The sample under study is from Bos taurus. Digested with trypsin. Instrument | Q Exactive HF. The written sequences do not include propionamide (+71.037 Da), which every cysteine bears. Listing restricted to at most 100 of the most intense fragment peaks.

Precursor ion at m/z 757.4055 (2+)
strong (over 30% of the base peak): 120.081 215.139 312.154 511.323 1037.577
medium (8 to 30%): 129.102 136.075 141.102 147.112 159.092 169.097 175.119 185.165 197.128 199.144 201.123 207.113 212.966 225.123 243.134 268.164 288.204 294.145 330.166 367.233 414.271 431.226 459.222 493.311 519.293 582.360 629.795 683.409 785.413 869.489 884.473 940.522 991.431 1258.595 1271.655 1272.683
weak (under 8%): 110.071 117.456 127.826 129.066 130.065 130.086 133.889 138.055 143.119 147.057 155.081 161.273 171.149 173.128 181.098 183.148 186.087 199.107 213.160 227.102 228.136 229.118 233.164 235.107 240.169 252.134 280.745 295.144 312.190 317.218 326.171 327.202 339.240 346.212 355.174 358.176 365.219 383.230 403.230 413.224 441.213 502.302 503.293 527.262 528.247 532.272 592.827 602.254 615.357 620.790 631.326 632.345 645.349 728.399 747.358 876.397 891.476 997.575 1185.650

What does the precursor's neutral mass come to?
Applying (m/z − 1.00728) × 2 yields 1512.796 Da.

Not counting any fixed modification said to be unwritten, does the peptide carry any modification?
None to report.

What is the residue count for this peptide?
A total of 14 residues.

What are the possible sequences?
EISFPAWTAPPGIK
Posterior probability: 99%
Also possible: nothing close

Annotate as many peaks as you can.
120.081 (immonium F), 129.102 (y1-H2O), 130.086 (y1-NH3), 141.102 (internal-PA-CO), 147.112 (y1), 155.081 (internal-PG), 159.092 (immonium W), 169.097 (internal-PA), 173.128 (internal-IS-CO), 201.123 (internal-IS), 207.113 (internal-SF-CO), 215.139 (a2), 225.123 (b2-H2O), 235.107 (internal-SF), 243.134 (b2), 252.134 (internal-PPG), 268.164 (internal-PGI), 312.154 (b3-H2O), 317.218 (y3), 330.166 (b3), 355.174 (internal-PAW), 365.219 (internal-PPGI), 414.271 (y4), 459.222 (b4-H2O), 511.323 (y5), 519.293 (y10 2+), 527.262 (internal-PAWTA), 582.360 (y6), 592.827 (y11 2+), 683.409 (y7), 869.489 (y8), 940.522 (y9), 1037.577 (y10)

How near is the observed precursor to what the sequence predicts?
The expected m/z is 757.4061, making the error -0.8 ppm.

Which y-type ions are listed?
y1, y3, y4, y5, y6, y7, y8, y9, y10 and y11.

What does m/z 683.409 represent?
The peak at m/z 683.409 belongs to y7, i.e. the last 7 residues (TAPPGIK), charge 1+.